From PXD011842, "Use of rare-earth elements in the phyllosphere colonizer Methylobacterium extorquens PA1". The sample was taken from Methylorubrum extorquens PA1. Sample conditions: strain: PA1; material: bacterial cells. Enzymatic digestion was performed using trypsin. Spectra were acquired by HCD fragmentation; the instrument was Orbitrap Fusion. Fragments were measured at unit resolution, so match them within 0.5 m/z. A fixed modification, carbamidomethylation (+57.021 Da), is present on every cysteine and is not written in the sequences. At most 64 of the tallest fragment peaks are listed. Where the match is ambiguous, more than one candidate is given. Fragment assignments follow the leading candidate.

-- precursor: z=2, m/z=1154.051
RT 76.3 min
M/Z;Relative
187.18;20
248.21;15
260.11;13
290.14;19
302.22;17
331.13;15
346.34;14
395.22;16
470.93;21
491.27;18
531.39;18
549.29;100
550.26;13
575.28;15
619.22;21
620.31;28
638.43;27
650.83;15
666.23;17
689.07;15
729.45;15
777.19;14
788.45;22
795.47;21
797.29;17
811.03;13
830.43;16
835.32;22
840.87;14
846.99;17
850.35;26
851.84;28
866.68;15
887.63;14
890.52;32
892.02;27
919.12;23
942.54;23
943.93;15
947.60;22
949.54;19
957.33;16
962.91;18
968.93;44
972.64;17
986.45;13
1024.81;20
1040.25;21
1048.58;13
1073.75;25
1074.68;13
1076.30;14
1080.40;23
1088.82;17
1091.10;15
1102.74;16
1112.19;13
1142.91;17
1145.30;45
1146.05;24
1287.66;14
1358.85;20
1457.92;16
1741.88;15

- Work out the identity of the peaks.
  - y2, 248.21
- y3, 395.22
- y5, 549.29
- y6, 620.31
- y8, 850.35
- y9, 949.54
- y10, 1048.58
- y19++, 1024.81
- b3, 260.11
- b7, 666.23
- b8, 795.47
- b9, 942.54
- b13, 1358.85
- b14, 1457.92
- b14++, 729.45
- y5-H2O, 531.39
- a4, 331.13
- a7, 638.43
- precursor-H2O++, 1145.30
- y5 M+1, 550.26

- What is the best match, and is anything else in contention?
  SGDVLGHEFMGEVVETAPGFTK
Confidence: 99%

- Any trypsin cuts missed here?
  No, none.